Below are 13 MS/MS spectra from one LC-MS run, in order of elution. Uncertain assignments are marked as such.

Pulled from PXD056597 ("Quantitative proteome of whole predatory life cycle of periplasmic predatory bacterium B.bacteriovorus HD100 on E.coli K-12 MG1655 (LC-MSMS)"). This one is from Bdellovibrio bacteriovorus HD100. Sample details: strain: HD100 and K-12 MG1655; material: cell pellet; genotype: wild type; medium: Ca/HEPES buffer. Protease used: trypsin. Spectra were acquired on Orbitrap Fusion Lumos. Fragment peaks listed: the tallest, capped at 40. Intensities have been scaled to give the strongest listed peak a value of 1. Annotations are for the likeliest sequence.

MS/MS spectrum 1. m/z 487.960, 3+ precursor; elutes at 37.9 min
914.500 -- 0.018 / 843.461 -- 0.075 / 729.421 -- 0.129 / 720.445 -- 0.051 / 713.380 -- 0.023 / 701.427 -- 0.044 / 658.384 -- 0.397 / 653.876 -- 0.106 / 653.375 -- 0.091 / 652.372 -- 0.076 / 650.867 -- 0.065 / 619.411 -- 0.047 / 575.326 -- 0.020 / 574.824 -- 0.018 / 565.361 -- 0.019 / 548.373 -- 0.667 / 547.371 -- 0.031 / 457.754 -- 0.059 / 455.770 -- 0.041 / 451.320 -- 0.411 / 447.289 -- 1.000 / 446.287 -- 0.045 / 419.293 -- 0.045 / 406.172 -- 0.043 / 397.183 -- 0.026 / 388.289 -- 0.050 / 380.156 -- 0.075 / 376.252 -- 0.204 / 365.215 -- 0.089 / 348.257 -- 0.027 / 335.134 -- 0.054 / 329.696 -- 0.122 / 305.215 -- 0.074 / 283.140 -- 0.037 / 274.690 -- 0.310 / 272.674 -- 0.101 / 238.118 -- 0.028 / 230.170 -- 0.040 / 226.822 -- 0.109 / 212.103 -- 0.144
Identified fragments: none made
Interpretation: no confident match
Precursor neutral mass: 1460.858 Da

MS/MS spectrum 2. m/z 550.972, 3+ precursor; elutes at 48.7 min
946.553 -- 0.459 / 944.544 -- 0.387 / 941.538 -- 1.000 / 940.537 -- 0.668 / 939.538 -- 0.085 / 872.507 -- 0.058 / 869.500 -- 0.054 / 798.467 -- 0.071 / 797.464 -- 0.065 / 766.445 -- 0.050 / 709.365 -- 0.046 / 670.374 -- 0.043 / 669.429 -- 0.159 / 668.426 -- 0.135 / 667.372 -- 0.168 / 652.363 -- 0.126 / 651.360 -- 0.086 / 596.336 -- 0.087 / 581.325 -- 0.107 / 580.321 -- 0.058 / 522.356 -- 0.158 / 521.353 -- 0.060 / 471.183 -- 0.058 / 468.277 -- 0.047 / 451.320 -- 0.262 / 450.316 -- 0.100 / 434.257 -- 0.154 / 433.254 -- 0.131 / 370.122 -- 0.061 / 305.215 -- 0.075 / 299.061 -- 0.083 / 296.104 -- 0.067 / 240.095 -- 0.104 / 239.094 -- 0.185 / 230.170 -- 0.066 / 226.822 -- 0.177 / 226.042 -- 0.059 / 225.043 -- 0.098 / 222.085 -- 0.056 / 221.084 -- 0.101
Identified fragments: 451.32 [y1]; 522.36 [y2]; 468.28 [b1]; 596.34 [b2]; 667.37 [b3]; 766.45 [b4]; 652.36 [y3-17]; 305.22 [whole tag]
Interpretation: [+304.2071]-YQAVTDM[+15.9949]AK[+304.2071] (confidence 90%)
PTMs: a TMTpro tag on the N-terminus, oxidation on M7 and a TMTpro tag on K9
Calculated monoisotopic mass: 1649.8944 Da
Organism: Bdellovibrio bacteriovorus
Precursor neutral mass: 1649.894 Da
Order taken from the database: T5-M7

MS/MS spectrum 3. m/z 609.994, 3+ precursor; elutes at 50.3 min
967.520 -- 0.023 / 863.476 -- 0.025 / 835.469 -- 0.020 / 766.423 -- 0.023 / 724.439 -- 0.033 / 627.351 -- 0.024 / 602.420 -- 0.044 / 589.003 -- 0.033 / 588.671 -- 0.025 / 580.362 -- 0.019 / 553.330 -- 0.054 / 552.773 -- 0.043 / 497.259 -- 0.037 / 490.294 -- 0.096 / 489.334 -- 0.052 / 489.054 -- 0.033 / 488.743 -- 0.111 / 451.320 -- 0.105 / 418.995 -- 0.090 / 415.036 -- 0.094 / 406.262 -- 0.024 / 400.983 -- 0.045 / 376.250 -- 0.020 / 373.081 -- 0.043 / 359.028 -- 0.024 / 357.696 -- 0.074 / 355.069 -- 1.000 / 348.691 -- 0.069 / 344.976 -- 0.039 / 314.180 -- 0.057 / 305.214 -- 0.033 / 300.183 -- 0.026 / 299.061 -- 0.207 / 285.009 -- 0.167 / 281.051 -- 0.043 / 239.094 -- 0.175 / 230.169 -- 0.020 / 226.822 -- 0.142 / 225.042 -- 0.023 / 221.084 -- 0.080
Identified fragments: 451.32 [y1]; 724.44 [y3]; 967.52 [y5]; 376.25 [b1]; 490.29 [b2]; 627.35 [b3]; 314.18 [b3^2+]; 357.70 [b4^2+]; 488.74 [b6^2+]; 552.77 [b7^2+]; 835.47 [y4-17]; 348.69 [b4-18^2+]; 305.21 [whole tag]
Interpretation: [+304.2071]-ANHSFDQLC[+57.0215]K[+304.2071] (confidence 99%)
PTMs: a TMTpro tag on the N-terminus, carbamidomethylation on C9 and a TMTpro tag on K10
Calculated monoisotopic mass: 1826.9594 Da
Organism: Bdellovibrio bacteriovorus
Precursor neutral mass: 1826.960 Da
Order taken from the database: L8-C9

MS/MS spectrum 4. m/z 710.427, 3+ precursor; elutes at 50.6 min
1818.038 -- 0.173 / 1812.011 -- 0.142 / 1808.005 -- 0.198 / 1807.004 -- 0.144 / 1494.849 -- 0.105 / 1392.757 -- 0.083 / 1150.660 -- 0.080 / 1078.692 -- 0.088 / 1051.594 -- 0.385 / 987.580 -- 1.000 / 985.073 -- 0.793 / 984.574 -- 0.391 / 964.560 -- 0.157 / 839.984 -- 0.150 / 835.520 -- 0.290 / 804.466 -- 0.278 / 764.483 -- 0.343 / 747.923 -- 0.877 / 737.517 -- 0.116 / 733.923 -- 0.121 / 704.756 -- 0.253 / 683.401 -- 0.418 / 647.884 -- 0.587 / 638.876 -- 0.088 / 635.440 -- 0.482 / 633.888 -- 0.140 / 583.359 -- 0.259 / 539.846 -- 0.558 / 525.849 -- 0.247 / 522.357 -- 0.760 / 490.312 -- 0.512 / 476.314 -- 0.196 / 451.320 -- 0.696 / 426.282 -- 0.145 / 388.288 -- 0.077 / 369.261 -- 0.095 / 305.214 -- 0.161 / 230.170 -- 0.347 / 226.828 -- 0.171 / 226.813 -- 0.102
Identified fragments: 451.32 [y1]; 522.36 [y2]; 635.44 [y3]; 764.48 [y4]; 835.52 [y5]; 964.56 [y6]; 1051.59 [y7]; 1150.66 [y8]; 1392.76 [y10]; 737.52 [b1]; 369.26 [b1^2+]; 426.28 [b2^2+]; 490.31 [b3^2+]; 1078.69 [b4]; 539.85 [b4^2+]; 583.36 [b5^2+]; 647.88 [b6^2+]; 683.40 [b7^2+]; 1494.85 [b8]; 747.92 [b8^2+]; 804.47 [b9^2+]; 839.98 [b10^2+]; 638.88 [b6-18^2+]; 704.76 [parent-17^3+]; 305.21 [whole tag]
Interpretation: [+304.2071]-K[+304.2071]NQVSEAELAK[+304.2071] (confidence 99%)
PTMs: a TMTpro tag on the N-terminus, a TMTpro tag on K1 and a TMTpro tag on K11
Calculated monoisotopic mass: 2128.2674 Da
Organism: Bdellovibrio bacteriovorus
Precursor neutral mass: 2128.259 Da
Order taken from the database: none

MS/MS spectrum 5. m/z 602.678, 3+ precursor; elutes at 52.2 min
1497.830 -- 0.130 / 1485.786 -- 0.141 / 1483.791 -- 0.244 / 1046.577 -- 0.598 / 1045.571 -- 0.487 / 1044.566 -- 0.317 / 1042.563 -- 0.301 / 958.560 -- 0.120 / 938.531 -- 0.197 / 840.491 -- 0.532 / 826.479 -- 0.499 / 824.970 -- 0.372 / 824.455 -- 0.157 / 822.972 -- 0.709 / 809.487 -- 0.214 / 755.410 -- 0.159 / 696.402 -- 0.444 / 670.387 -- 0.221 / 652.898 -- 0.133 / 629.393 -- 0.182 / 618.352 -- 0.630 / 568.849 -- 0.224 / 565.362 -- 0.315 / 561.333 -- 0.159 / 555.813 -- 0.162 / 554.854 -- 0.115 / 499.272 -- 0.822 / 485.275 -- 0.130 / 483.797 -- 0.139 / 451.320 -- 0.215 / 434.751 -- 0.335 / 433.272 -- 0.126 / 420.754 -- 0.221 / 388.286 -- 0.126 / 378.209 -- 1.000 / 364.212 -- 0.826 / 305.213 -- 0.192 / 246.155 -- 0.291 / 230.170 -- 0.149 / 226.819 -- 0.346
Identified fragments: 451.32 [y1]; 565.36 [y2]; 696.40 [y3]; 809.49 [y4]; 938.53 [y5]; 433.27 [b1]; 561.33 [b2]; 618.35 [b3]; 755.41 [b4]; 378.21 [b4^2+]; 434.75 [b5^2+]; 499.27 [b6^2+]; 555.81 [b7^2+]; 305.21 [whole tag]
Interpretation: [+304.2071]-QQGHLEIMNK[+304.2071] (confidence 99%)
PTMs: a TMTpro tag on the N-terminus and a TMTpro tag on K10
Calculated monoisotopic mass: 1805.0115 Da
Organism: Bdellovibrio bacteriovorus
Precursor neutral mass: 1805.012 Da
Order taken from the database: none

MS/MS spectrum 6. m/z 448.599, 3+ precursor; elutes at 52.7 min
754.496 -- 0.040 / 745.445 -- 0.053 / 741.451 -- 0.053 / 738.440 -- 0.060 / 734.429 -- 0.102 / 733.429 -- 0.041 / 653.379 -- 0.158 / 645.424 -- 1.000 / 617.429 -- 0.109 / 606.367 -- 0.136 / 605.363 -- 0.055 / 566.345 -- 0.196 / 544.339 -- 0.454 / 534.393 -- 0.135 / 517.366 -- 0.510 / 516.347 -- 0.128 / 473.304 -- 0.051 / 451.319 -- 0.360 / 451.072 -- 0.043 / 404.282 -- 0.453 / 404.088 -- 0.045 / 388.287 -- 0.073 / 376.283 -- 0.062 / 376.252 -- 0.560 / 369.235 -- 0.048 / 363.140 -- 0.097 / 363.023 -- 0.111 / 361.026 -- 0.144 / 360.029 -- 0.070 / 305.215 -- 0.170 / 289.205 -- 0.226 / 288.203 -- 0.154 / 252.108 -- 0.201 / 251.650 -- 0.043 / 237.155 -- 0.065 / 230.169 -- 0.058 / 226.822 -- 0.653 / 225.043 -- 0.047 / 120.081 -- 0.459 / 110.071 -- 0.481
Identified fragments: 451.32 [y1]; 566.35 [y2]; 653.38 [y3]; 376.25 [b1]; 473.30 [b2]; 544.34 [b3]; 516.35 [a3]; 120.08 [imm(F)]; 305.22 [whole tag]
Interpretation: [+304.2071]-APAFSDK[+304.2071] (confidence 99%)
PTMs: a TMTpro tag on the N-terminus and a TMTpro tag on K7
Calculated monoisotopic mass: 1342.7742 Da
Organism: Bdellovibrio bacteriovorus
Precursor neutral mass: 1342.775 Da
Order taken from the database: none

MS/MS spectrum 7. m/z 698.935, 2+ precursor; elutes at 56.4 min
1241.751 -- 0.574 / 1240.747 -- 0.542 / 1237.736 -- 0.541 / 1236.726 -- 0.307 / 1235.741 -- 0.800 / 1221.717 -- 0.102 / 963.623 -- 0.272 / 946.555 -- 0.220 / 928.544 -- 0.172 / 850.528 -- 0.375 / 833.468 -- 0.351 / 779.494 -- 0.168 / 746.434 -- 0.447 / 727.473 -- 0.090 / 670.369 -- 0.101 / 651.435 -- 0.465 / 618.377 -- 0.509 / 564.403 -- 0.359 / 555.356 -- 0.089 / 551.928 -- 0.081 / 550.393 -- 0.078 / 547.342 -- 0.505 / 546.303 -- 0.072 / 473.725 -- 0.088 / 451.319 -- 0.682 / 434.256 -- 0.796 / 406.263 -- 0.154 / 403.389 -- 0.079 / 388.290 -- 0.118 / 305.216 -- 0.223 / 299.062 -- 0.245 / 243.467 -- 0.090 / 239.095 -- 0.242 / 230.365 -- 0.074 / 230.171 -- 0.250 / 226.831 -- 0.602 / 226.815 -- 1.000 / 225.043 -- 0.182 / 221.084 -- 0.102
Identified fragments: 451.32 [y1]; 564.40 [y2]; 651.44 [y3]; 779.49 [y4]; 850.53 [y5]; 434.26 [b1]; 547.34 [b2]; 618.38 [b3]; 746.43 [b4]; 833.47 [b5]; 946.56 [b6]; 928.54 [b6-18]; 406.26 [a1]; 305.22 [whole tag]
Interpretation: [+304.2071]-ELAQSIK[+304.2071] (confidence 80%); [+304.2071]-EIAQSLK[+304.2071] (confidence 15%)
The sequence fits with Ile and with Leu.
Precursor neutral mass: 1395.855 Da

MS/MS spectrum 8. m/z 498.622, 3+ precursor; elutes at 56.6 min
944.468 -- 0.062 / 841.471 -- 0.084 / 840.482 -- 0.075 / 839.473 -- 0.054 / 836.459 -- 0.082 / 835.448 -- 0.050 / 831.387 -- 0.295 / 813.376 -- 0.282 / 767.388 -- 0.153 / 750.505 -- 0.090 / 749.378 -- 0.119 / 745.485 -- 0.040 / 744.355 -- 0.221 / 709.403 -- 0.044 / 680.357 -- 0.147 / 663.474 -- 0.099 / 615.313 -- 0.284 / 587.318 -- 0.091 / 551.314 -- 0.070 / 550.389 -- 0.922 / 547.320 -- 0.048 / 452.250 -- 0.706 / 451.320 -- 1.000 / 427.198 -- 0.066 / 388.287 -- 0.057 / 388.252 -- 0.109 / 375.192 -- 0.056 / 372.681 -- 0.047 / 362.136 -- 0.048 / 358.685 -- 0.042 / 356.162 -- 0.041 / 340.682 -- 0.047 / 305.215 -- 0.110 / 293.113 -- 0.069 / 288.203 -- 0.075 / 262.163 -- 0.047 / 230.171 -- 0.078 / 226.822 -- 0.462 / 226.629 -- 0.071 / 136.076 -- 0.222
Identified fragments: 451.32 [y1]; 550.39 [y2]; 663.47 [y3]; 750.51 [y4]; 452.25 [b1]; 615.31 [b2]; 744.36 [b3]; 831.39 [b4]; 944.47 [b5]; 551.31 [b2-64]; 680.36 [b3-64]; 767.39 [b4-64]; 813.38 [b4-18]; 587.32 [a2]; 293.11 [int(YE)]; 136.08 [imm(Y)]; 305.22 [whole tag]
Interpretation: [+304.2071]-M[+15.9949]YESIVK[+304.2071] (confidence 99%)
PTMs: a TMTpro tag on the N-terminus, oxidation on M1 and a TMTpro tag on K7
Calculated monoisotopic mass: 1492.8456 Da
Organism: Bdellovibrio bacteriovorus
Precursor neutral mass: 1492.844 Da
Order taken from the database: none

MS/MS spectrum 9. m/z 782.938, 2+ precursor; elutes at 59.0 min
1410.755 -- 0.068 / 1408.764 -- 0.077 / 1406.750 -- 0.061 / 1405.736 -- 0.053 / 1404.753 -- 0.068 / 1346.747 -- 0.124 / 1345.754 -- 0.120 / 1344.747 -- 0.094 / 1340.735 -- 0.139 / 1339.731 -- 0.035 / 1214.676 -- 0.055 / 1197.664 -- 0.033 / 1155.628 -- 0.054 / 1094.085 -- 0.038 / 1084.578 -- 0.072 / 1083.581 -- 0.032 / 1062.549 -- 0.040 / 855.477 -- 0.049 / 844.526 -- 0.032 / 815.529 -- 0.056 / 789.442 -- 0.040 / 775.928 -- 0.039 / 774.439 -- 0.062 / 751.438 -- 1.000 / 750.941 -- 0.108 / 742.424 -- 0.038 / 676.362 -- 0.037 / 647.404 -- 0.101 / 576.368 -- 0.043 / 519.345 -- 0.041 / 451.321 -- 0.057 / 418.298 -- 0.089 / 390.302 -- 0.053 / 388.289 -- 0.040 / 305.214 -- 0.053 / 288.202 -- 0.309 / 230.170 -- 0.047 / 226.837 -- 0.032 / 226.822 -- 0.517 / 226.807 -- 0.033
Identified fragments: 288.20 [y2]; 418.30 [b1]; 519.35 [b2]; 576.37 [b3]; 647.40 [b4]; 1083.58 [y11-64]; 390.30 [a1]; 750.94 [parent-64^2+]; 305.21 [whole tag]
Interpretation: [+304.2071]-LTGAPVM[+15.9949]ATDLR (confidence 90%)
PTMs: a TMTpro tag on the N-terminus and oxidation on M7
Calculated monoisotopic mass: 1563.8615 Da
Organism: Bdellovibrio bacteriovorus
Precursor neutral mass: 1563.861 Da
Order taken from the database: P5-D10, L11-R12

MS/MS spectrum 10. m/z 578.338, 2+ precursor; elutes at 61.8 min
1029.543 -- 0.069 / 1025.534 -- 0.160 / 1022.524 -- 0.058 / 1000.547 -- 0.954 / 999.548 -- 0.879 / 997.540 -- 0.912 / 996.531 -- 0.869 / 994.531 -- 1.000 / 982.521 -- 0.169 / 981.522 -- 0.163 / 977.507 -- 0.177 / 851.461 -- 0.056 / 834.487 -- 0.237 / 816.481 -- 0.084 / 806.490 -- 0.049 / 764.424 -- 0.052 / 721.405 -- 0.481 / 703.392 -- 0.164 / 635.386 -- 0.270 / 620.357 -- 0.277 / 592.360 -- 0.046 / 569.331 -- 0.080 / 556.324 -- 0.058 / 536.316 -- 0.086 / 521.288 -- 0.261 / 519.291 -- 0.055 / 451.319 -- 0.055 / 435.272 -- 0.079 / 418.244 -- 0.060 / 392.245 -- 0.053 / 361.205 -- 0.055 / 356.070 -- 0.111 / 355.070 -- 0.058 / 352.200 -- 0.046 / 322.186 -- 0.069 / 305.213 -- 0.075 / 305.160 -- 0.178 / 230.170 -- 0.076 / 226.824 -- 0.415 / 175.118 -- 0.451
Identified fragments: 175.12 [y1]; 322.19 [y2]; 435.27 [y3]; 536.32 [y4]; 635.39 [y5]; 764.42 [y6]; 392.25 [b1]; 521.29 [b2]; 620.36 [b3]; 721.41 [b4]; 834.49 [b5]; 305.16 [y2-17]; 418.24 [y3-17]; 519.29 [y4-17]; 703.39 [b4-18]; 816.48 [b5-18]; 592.36 [a3]; 806.49 [a5]; 569.33 [parent-18^2+]; 305.21 [whole tag]
Interpretation: [+304.2071]-SEVTLFR (confidence 99%)
PTMs: a TMTpro tag on the N-terminus
Calculated monoisotopic mass: 1154.6620 Da
Organism: Bdellovibrio bacteriovorus
Precursor neutral mass: 1154.661 Da
Order taken from the database: none

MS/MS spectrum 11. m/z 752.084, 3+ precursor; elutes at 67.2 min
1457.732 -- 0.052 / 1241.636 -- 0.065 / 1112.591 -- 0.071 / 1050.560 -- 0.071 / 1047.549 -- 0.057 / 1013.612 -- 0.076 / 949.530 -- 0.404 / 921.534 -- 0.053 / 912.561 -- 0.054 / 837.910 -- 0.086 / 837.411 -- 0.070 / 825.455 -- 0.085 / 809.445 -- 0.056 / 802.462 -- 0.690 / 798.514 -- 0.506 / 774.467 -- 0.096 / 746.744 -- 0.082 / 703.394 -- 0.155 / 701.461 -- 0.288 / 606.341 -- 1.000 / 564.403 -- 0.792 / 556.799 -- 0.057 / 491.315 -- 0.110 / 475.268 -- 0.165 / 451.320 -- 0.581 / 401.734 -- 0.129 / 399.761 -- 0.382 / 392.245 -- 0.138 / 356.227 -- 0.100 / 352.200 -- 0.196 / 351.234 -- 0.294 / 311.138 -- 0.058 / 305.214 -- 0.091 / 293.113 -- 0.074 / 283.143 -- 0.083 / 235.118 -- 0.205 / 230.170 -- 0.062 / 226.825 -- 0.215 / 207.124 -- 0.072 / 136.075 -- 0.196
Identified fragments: 451.32 [y1]; 564.40 [y2]; 701.46 [y3]; 351.23 [y3^2+]; 798.51 [y4]; 399.76 [y4^2+]; 912.56 [y5]; 1013.61 [y6]; 392.25 [b1]; 491.32 [b2]; 606.34 [b3]; 703.39 [b4]; 802.46 [b5]; 949.53 [b6]; 1112.59 [b7]; 1241.64 [b8]; 837.41 [b12-17^2+]; 774.47 [a5]; 921.53 [a6]; 207.12 [int(PH-28)]; 235.12 [int(PH)]; 283.14 [int(FY-28)]; 293.11 [int(YE)]; 311.14 [int(FY)]; 136.08 [imm(Y)]; 305.21 [whole tag]; 837.91 [b12-17^2+ iso1]
Interpretation: [+304.2071]-SVDPVFYETNPHLK[+304.2071] (confidence 99%)
PTMs: a TMTpro tag on the N-terminus and a TMTpro tag on K14
Calculated monoisotopic mass: 2253.2291 Da
Organism: Bdellovibrio bacteriovorus
Precursor neutral mass: 2253.230 Da
Order taken from the database: none

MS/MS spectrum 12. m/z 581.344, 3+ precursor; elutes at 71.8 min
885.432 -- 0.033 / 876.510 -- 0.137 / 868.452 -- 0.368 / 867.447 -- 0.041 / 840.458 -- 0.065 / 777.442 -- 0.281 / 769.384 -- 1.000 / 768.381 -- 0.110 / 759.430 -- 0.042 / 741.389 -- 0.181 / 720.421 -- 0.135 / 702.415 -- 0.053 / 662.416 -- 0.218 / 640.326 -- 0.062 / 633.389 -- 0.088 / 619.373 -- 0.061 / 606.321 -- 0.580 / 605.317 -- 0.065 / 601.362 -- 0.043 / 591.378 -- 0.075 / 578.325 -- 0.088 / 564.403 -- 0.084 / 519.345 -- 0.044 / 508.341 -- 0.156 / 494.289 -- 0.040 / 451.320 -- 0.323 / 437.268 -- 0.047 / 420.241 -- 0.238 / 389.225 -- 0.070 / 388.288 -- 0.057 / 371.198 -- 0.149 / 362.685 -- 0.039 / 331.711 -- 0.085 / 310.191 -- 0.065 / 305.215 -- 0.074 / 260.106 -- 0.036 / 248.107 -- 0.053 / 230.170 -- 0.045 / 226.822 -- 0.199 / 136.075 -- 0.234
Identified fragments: 451.32 [y1]; 564.40 [y2]; 519.35 [b2]; 633.39 [b3]; 720.42 [b4]; 702.42 [b4-18]; 305.22 [whole tag]
Interpretation: [+304.2071]-TLNSLSEELK[+304.2071] (confidence 90%)
PTMs: a TMTpro tag on the N-terminus and a TMTpro tag on K10
Calculated monoisotopic mass: 1741.0119 Da
Organism: Bdellovibrio bacteriovorus
Precursor neutral mass: 1741.010 Da
Order taken from the database: T1-L2, L5-E8

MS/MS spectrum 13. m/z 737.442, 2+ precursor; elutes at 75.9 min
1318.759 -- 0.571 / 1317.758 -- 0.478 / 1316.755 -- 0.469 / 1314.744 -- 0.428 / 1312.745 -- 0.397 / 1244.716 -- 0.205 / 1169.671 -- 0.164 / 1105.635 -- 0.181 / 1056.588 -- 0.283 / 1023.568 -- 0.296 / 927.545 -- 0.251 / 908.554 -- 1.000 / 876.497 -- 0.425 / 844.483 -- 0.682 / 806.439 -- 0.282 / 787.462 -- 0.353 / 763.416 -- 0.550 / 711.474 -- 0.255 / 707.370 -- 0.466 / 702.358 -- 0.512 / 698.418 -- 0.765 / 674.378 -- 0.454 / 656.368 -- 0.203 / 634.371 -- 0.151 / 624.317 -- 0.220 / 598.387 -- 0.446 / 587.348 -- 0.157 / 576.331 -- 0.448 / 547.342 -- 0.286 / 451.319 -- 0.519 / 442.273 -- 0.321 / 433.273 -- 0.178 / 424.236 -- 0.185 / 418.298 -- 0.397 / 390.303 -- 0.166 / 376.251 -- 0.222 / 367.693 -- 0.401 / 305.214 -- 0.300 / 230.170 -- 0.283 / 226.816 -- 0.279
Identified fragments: 451.32 [y1]; 598.39 [y2]; 711.47 [y3]; 927.55 [y5]; 1056.59 [y6]; 418.30 [b1]; 547.34 [b2]; 634.37 [b3]; 763.42 [b4]; 876.50 [b5]; 1023.57 [b6]; 390.30 [a1]; 305.21 [whole tag]
Interpretation: [+304.2071]-LESELFK[+304.2071] (confidence 50%); [+304.2071]-IESELFK[+304.2071] (confidence 50%)
The sequence fits with Ile and with Leu.
Precursor neutral mass: 1472.869 Da
Likely co-fragmented peptide: [+304.2071]-AGPGSLGPVNM[+15.9949]PIPVVIDR (3+), giving 433.27 [b2]; 587.35 [b4]; 674.38 [b5]; 698.42 [y6]; 787.46 [b6]; 844.48 [b7]; 908.55 [y8]